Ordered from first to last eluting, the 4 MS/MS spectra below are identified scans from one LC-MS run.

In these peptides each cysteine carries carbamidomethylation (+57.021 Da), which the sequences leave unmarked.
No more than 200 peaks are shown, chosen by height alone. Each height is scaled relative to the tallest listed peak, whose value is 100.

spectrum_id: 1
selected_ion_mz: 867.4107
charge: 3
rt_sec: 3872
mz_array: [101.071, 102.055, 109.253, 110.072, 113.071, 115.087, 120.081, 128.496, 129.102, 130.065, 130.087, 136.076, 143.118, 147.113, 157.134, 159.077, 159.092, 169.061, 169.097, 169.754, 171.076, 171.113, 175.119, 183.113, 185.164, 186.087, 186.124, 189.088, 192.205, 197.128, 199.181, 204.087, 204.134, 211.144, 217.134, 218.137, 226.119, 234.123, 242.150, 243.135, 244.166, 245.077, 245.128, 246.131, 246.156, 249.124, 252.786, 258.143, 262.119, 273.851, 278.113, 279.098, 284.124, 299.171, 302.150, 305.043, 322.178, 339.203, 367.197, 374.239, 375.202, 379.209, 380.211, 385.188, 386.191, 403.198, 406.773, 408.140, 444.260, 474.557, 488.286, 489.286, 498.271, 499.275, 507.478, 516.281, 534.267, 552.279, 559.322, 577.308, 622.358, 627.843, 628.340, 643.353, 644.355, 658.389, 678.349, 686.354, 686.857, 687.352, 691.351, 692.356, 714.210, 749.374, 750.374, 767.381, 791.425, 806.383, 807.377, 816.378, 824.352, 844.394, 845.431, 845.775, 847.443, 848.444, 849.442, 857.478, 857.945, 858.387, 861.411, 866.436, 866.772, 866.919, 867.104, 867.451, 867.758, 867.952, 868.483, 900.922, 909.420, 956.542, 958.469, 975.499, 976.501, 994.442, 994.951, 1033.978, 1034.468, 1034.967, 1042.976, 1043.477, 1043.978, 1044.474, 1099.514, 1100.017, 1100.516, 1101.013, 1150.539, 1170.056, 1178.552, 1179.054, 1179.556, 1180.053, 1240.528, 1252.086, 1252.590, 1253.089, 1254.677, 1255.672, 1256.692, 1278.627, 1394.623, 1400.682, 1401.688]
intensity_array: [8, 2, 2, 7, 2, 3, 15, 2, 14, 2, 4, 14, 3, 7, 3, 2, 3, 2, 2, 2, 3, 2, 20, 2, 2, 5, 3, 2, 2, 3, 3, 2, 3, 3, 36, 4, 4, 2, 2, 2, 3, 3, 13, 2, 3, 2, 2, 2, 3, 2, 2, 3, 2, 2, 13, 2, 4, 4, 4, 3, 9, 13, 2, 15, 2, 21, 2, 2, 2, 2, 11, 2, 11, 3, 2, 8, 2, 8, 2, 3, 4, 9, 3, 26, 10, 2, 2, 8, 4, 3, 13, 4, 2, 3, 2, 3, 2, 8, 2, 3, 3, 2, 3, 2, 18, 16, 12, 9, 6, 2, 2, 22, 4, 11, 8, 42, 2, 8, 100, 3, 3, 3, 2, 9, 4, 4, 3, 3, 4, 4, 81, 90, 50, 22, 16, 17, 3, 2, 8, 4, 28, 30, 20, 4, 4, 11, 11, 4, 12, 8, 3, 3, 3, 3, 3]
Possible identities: {"PFGTLPPRPPGQDTSMDDNPFGTR": "very likely, 90%"}
Labelled peaks: 101.07 immonium Q, 120.08 immonium F, 159.08 internal GT, 171.08 internal TS-H2O, 175.12 y1, 186.09 internal GQ, 189.09 internal TS, 211.14 internal LP, 217.13 a2, 218.14 a2 13C, 245.13 b2, 246.13 b2 13C, 302.15 b3, 375.20 a4, 385.19 b4-H2O, 386.19 b4-H2O 13C, 403.20 b4, 488.29 a5, 489.29 a5 13C, 498.27 b5-H2O, 499.28 b5-H2O 13C, 516.28 b5, 577.31 y5, 691.35 y6, 692.36 y6 13C, 806.38 y7, 861.41 parent-H2O³⁺, 994.44 y18²⁺, 994.95 y18²⁺ 13C, 1033.98 y19-H2O²⁺, 1042.98 y19²⁺, 1043.48 y19²⁺ 13C, 1043.98 y19²⁺ 13C2, 1044.47 y19²⁺ 13C3, 1099.51 y20²⁺, 1100.02 y20²⁺ 13C, 1100.52 y20²⁺ 13C2, 1101.01 y20²⁺ 13C3, 1178.55 y22²⁺, 1179.05 y22²⁺ 13C, 1179.56 y22²⁺ 13C2, 1180.05 y22²⁺ 13C3, 1240.53 y11, 1252.09 y23²⁺, 1252.59 y23²⁺ 13C, 1253.09 y23²⁺ 13C2

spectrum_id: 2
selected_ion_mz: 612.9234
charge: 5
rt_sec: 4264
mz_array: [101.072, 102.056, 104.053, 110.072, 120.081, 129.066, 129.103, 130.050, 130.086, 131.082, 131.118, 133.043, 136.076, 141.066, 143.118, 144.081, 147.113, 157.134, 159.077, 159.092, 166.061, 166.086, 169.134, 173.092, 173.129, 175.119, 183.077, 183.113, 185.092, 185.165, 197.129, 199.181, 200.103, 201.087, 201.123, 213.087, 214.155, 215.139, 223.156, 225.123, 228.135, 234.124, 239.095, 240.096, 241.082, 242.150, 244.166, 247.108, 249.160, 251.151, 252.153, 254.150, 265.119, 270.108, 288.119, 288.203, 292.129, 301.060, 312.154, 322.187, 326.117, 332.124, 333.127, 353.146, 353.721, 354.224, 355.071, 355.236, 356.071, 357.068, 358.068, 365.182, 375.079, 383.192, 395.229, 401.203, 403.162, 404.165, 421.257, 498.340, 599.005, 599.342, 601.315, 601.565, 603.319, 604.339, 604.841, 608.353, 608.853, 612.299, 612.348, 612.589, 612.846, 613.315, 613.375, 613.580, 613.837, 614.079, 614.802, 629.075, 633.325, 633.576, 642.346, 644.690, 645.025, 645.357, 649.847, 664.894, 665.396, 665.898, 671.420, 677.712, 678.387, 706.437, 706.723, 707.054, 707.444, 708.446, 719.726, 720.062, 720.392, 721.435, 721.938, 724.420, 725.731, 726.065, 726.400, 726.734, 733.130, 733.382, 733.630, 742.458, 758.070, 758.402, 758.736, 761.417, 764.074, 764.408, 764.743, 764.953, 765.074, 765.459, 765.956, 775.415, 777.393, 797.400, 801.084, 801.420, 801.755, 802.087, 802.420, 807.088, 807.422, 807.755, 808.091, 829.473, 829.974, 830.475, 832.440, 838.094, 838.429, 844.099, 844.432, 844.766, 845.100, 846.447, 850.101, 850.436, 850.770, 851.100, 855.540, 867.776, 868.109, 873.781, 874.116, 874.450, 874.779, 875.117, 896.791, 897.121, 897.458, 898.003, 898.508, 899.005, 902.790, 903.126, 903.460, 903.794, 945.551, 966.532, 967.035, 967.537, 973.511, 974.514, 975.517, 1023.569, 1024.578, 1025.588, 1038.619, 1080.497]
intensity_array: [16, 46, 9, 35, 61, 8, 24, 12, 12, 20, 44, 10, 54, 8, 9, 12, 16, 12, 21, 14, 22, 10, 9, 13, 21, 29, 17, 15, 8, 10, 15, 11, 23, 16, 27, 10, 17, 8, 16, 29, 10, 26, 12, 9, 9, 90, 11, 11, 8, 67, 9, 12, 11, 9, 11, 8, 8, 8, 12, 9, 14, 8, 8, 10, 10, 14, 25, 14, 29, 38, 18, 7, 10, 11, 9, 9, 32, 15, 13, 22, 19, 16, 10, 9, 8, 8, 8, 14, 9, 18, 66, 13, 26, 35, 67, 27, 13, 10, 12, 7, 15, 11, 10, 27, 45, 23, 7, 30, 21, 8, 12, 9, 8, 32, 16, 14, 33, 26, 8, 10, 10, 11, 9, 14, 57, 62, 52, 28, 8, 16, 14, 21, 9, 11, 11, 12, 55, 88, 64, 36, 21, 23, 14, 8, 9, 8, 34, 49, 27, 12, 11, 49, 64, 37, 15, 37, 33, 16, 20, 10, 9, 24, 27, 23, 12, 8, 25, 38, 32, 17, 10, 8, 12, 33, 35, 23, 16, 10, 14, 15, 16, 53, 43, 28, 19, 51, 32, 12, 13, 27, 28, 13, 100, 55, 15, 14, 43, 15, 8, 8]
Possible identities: {"LQLSAEEDGSVHHESILNRPGLGSIVFR": "near certain, 99%"}
Labelled peaks: 101.07 immonium Q, 102.06 immonium E, 110.07 immonium H, 120.08 immonium F, 175.12 y1, 214.16 a2, 225.12 b2-NH3, 228.14 internal GLG, 242.15 b2, 270.11 internal SAE-H2O, 288.12 internal SAE, 322.19 y2, 355.24 b3, 401.20 internal LSAE, 404.17 internal HHE, 421.26 y3, 599.01 y16³⁺, 599.34 y16³⁺ 13C, 608.35 y11²⁺, 608.85 y11²⁺ 13C, 642.35 b6, 644.69 y17³⁺, 645.03 y17³⁺ 13C, 645.36 y17³⁺ 13C2, 664.89 y12²⁺, 665.40 y12²⁺ 13C, 665.90 y12²⁺ 13C2, 677.71 y18³⁺, 678.39 y6, 706.72 y19³⁺, 707.05 y19³⁺ 13C, 721.44 y13²⁺, 721.94 y13²⁺ 13C, 725.73 y20³⁺, 726.07 y20³⁺ 13C, 726.40 y20³⁺ 13C2, 726.73 y20³⁺ 13C3, 764.07 y21³⁺, 764.41 y21³⁺ 13C, 764.74 y21³⁺ 13C2, 764.95 y14²⁺, 765.07 y21³⁺ 13C3, 765.46 y14²⁺ 13C, 765.96 y14²⁺ 13C2, 807.09 y22³⁺, 807.42 y22³⁺ 13C, 807.76 y22³⁺ 13C2, 808.09 y22³⁺ 13C3, 829.47 y15²⁺, 829.97 y15²⁺ 13C, 830.48 y15²⁺ 13C2, 850.10 y23³⁺, 850.44 y23³⁺ 13C, 850.77 y23³⁺ 13C2, 851.10 y23³⁺ 13C3, 873.78 y24³⁺, 874.12 y24³⁺ 13C, 874.45 y24³⁺ 13C2, 874.78 y24³⁺ 13C3, 898.00 y16²⁺, 898.51 y16²⁺ 13C, 899.01 y16²⁺ 13C2, 902.79 y25³⁺, 903.13 y25³⁺ 13C, 903.46 y25³⁺ 13C2, 903.79 y25³⁺ 13C3, 945.55 y9, 966.53 y17²⁺, 967.04 y17²⁺ 13C, 967.54 y17²⁺ 13C2

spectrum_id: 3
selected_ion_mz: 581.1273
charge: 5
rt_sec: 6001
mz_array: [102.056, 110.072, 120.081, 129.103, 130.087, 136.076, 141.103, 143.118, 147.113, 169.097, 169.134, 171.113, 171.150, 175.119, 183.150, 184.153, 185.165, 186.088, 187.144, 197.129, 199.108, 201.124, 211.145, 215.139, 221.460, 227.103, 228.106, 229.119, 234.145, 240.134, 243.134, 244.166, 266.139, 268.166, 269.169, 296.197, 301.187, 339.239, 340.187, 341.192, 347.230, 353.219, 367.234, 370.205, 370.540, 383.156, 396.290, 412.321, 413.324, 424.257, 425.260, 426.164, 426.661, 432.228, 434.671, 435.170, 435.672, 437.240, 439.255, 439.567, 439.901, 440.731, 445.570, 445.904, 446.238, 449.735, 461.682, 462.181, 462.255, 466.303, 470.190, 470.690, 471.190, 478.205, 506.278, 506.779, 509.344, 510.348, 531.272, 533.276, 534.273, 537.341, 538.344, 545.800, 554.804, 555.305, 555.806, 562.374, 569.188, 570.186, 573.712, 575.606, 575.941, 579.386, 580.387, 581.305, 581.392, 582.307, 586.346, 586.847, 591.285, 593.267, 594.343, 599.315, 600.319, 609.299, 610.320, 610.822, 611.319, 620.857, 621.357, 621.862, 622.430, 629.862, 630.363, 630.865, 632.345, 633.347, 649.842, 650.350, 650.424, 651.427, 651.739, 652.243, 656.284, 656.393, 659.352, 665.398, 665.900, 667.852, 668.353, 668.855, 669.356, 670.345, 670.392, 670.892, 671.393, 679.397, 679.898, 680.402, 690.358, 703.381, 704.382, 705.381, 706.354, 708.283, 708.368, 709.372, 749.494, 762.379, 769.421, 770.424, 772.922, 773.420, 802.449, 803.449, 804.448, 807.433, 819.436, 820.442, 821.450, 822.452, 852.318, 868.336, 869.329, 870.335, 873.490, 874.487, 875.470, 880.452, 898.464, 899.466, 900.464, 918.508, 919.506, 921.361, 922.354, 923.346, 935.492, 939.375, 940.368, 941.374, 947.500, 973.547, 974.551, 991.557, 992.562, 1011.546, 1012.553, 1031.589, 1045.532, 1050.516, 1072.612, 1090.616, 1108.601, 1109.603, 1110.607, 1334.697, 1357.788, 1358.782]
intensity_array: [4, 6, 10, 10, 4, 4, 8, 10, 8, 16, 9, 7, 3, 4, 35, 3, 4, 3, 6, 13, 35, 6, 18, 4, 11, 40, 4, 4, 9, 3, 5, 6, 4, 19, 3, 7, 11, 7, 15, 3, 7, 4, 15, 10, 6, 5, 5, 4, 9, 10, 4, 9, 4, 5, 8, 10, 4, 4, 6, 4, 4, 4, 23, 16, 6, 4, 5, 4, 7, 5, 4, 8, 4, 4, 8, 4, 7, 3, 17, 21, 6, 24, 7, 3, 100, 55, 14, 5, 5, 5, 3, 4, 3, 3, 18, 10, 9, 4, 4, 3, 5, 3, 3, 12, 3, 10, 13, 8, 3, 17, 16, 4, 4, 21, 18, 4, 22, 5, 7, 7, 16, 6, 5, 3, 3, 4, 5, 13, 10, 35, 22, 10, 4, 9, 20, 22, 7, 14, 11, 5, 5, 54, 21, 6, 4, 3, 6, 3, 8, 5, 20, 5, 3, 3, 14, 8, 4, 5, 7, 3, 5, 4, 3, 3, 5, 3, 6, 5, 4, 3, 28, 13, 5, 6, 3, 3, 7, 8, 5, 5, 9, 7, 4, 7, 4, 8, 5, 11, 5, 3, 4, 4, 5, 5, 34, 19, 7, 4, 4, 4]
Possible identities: {"APVVGILVLDGHSVPLPEPLEVAHDLSK": "near certain, 99%"}
Labelled peaks: 102.06 immonium E, 110.07 immonium H, 129.10 y1-H2O, 130.09 y1-NH3, 141.10 a2, 143.12 internal GI-CO, 147.11 y1, 169.10 b2, 169.13 internal PV-CO, 171.11 internal GI, 183.15 internal PL-CO, 184.15 internal PL-CO 13C, 197.13 internal PV, 199.11 internal PE-CO, 201.12 internal LS, 211.15 internal PL, 215.14 internal LE-CO, 227.10 internal PE, 228.11 internal PE 13C, 229.12 internal LD, 234.15 y2, 243.13 internal LE, 268.17 b3, 269.17 b3 13C, 296.20 internal PVV, 339.24 a4, 340.19 internal LPE, 341.19 internal LPE 13C, 347.23 y3, 353.22 internal PVVG, 367.23 b4, 370.21 y10³⁺, 370.54 y10³⁺ 13C, 424.26 b5, 425.26 b5 13C, 437.24 internal PLPE, 439.26 internal PLEV, 440.73 y8-H2O²⁺, 445.57 y12³⁺, 445.90 y12³⁺ 13C, 446.24 y12³⁺ 13C2, 449.74 y8²⁺, 462.26 y4, 466.30 internal PVVGI, 506.28 y9²⁺, 506.78 y9²⁺ 13C, 509.34 a6, 510.35 a6 13C, 537.34 b6, 538.34 b6 13C, 545.80 y10-H2O²⁺, 554.80 y10²⁺, 555.31 y10²⁺ 13C, 555.81 y10²⁺ 13C2, 579.39 internal PVVGIL, 586.35 b12²⁺, 586.85 b12²⁺ 13C, 599.32 y5, 600.32 y5 13C, 610.32 y11-H2O²⁺, 610.82 y11-H2O²⁺ 13C, 611.32 y11-H2O²⁺ 13C2, 620.86 b13-H2O²⁺, 621.36 b13-H2O²⁺ 13C, 621.86 b13-H2O²⁺ 13C2, 622.43 a7, 629.86 b13²⁺, 630.36 b13²⁺ 13C, 630.87 b13²⁺ 13C2, 650.42 b7, 651.43 b7 13C, 667.85 y12²⁺, 668.35 y12²⁺ 13C, 668.86 y12²⁺ 13C2, 669.36 y12²⁺ 13C3, 670.39 b14-H2O²⁺, 670.89 b14-H2O²⁺ 13C, 671.39 b14-H2O²⁺ 13C2, 679.40 b14²⁺, 679.90 b14²⁺ 13C, 680.40 b14²⁺ 13C2, 749.49 b8, 769.42 y7, 770.42 y7 13C, 772.92 y14²⁺, 773.42 y14²⁺ 13C, 880.45 y8-H2O, 898.46 y8, 899.47 y8 13C, 900.46 y8 13C2, 1011.55 y9, 1012.55 y9 13C, 1108.60 y10, 1109.60 y10 13C, 1110.61 y10 13C2, 1334.70 y12, 1357.79 b14, 1358.78 b14 13C

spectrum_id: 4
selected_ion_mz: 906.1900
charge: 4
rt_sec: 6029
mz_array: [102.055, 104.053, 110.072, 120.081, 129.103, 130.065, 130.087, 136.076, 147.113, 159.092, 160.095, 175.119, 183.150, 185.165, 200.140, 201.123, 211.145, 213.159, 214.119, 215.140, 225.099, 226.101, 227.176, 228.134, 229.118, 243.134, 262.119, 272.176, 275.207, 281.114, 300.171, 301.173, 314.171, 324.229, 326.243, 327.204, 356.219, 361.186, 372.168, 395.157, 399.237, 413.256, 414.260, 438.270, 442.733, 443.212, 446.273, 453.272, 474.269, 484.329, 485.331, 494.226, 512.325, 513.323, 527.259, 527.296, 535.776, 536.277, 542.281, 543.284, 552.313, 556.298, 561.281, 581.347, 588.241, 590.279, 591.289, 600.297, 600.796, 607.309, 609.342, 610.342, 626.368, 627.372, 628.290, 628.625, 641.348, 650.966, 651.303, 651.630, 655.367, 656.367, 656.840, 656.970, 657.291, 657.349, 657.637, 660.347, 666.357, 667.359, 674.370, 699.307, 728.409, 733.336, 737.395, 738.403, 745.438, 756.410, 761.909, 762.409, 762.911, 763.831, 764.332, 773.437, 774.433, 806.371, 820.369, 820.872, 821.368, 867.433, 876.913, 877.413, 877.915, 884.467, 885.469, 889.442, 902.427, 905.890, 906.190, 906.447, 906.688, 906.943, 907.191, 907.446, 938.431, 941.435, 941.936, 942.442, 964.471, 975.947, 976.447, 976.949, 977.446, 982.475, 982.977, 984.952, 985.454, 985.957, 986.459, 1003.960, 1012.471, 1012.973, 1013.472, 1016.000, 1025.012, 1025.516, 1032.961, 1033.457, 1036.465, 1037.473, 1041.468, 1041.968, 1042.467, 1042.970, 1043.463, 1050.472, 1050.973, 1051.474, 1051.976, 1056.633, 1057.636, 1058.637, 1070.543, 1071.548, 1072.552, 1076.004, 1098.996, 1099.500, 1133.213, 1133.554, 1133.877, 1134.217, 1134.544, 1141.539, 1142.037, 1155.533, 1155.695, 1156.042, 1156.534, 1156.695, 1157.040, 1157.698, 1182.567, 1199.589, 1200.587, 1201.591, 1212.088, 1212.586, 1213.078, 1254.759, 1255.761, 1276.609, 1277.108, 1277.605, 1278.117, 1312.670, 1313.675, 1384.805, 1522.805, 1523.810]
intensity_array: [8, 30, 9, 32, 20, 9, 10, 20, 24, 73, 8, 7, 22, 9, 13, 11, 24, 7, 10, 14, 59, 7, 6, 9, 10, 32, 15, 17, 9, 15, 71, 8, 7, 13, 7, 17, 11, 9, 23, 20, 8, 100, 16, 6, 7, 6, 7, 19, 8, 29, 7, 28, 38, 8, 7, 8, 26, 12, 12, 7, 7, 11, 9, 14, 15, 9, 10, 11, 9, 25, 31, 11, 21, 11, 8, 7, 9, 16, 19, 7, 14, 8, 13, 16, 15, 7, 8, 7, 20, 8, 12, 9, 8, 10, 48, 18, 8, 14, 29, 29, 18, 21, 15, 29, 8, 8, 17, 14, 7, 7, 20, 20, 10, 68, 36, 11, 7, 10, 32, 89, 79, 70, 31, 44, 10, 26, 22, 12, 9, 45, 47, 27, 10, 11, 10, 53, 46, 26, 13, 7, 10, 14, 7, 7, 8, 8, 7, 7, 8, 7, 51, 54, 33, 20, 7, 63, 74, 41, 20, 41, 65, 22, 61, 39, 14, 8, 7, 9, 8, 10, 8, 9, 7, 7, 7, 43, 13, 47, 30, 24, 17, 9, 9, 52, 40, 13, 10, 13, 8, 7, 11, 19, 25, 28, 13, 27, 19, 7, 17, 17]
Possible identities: {"SHFTDKETGQEHELIESMPLLEWFANNYKK": "near certain, 99%"}
Labelled peaks: 102.06 immonium E, 104.05 immonium M, 110.07 immonium H, 120.08 immonium F, 129.10 y1-H2O, 130.09 y1-NH3, 136.08 immonium Y, 147.11 y1, 159.09 immonium W, 160.10 immonium W 13C, 183.15 internal PL-CO, 211.15 internal PL, 215.14 internal EL-CO, 225.10 b2, 226.10 b2 13C, 227.18 internal LI, 243.13 internal EL, 275.21 y2, 324.23 internal PLL, 356.22 internal ELI, 372.17 b3, 438.27 y3, 442.73 y7²⁺, 453.27 internal PLLE, 527.26 y8-NH3²⁺, 535.78 y8²⁺, 536.28 y8²⁺ 13C, 552.31 y4, 588.24 b5, 591.29 y9-H2O²⁺, 600.30 y9²⁺, 600.80 y9²⁺ 13C, 656.84 y10²⁺, 656.97 b17³⁺, 666.36 y5, 667.36 y5 13C, 699.31 b12²⁺, 737.40 y6, 738.40 y6 13C, 761.91 y12²⁺, 762.41 y12²⁺ 13C, 762.91 y12²⁺ 13C2, 763.83 b13²⁺, 764.33 b13²⁺ 13C, 820.37 b14²⁺, 820.87 b14²⁺ 13C, 821.37 b14²⁺ 13C2, 867.43 y7-NH3, 876.91 b15²⁺, 877.41 b15²⁺ 13C, 877.92 b15²⁺ 13C2, 884.47 y7, 885.47 y7 13C, 906.19 parent⁴⁺, 906.45 parent⁴⁺ 13C, 941.44 b16²⁺, 941.94 b16²⁺ 13C, 942.44 b16²⁺ 13C2, 975.95 b17-H2O²⁺, 976.45 b17-H2O²⁺ 13C, 976.95 b17-H2O²⁺ 13C2, 977.45 b17-H2O²⁺ 13C3, 984.95 b17²⁺, 985.45 b17²⁺ 13C, 985.96 b17²⁺ 13C2, 986.46 b17²⁺ 13C3, 1041.47 b18-H2O²⁺, 1041.97 b18-H2O²⁺ 13C, 1042.47 b18-H2O²⁺ 13C2, 1042.97 b18-H2O²⁺ 13C3, 1050.47 b18²⁺, 1050.97 b18²⁺ 13C, 1051.47 b18²⁺ 13C2, 1051.98 b18²⁺ 13C3, 1070.54 y8, 1071.55 y8 13C, 1072.55 y8 13C2, 1099.00 b19²⁺, 1099.50 b19²⁺ 13C, 1133.21 y28³⁺, 1133.55 y28³⁺ 13C, 1155.53 b20²⁺, 1156.04 b20²⁺ 13C, 1156.53 b20²⁺ 13C2, 1157.04 b20²⁺ 13C3, 1182.57 y9-NH3, 1199.59 y9, 1200.59 y9 13C, 1201.59 y9 13C2, 1212.09 b21²⁺, 1212.59 b21²⁺ 13C, 1213.08 b21²⁺ 13C2, 1276.61 b22²⁺, 1277.11 b22²⁺ 13C, 1277.61 b22²⁺ 13C2, 1278.12 b22²⁺ 13C3, 1312.67 y10, 1313.68 y10 13C, 1522.81 y12, 1523.81 y12 13C

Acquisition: Species of origin: Homo sapiens. The protease used was trypsin. The experiment used HCD for fragmentation.